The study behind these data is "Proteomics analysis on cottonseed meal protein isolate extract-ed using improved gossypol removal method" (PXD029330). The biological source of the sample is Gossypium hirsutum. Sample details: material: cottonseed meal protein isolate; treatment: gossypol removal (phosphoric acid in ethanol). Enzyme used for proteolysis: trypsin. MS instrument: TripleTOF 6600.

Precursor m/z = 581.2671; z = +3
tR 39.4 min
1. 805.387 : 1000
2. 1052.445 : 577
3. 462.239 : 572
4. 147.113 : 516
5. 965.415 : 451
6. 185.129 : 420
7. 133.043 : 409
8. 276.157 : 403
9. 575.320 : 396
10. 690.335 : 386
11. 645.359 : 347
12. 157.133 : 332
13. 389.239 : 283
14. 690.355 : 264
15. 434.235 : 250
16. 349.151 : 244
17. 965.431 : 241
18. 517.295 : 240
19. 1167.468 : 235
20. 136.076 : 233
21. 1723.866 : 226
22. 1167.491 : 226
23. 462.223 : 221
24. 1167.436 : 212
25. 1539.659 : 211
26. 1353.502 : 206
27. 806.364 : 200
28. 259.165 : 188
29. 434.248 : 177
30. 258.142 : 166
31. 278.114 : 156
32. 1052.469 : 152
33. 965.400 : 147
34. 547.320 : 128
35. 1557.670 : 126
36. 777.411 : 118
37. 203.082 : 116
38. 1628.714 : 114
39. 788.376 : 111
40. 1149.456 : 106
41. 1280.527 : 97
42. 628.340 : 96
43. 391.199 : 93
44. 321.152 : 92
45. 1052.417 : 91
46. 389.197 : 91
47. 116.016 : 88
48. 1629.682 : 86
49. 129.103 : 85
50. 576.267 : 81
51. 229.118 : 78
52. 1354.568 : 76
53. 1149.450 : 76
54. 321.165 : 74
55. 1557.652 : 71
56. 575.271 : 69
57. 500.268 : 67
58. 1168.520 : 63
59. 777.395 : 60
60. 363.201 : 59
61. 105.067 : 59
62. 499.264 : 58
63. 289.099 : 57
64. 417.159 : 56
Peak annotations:
- 147.113: y1
- 276.157: y2
- 389.239: y3
- 517.295: y4
- 645.359: y5
- 805.387: y6
- 965.415: y7
- 1052.445: y8
- 1167.468: y9
- 1557.670: y13
- 1628.714: y14
- 185.129: b2
- 462.239: b5
- 575.320: b6
- 690.355: b7
- 129.103: y1-18
- 258.142: y2-18
- 500.268: y4-17
- 628.340: y5-17
- 788.376: y6-17
- 1149.456: y9-18
- 1539.659: y13-18
- 157.133: a2
- 575.271: p-18^3
- 229.118: int(ID)
- 278.114: int(GGY)
- 289.099: int(C[Carbamidomethyl]Q)
- 349.151: int(AGGY)
- 391.199: int(GGYI)
- 417.159: int(C[Carbamidomethyl]QQ)
- 133.043: imm C(cam)
- 136.076: imm Y
Peptide matches:
1. IAGGYIDSC[Carbamidomethyl]C[Carbamidomethyl]QQLEK (almost certain, 99%)
Mods: carbamidomethylation on C9 and carbamidomethylation on C10
Molecular formula: C72H116N20O26S2
Share of listed intensity explained: 66%
Measured neutral mass: 1740.779 Da
Specificity: one end was not made by the enzyme
Order not fixed by the main ion series: G3-Y5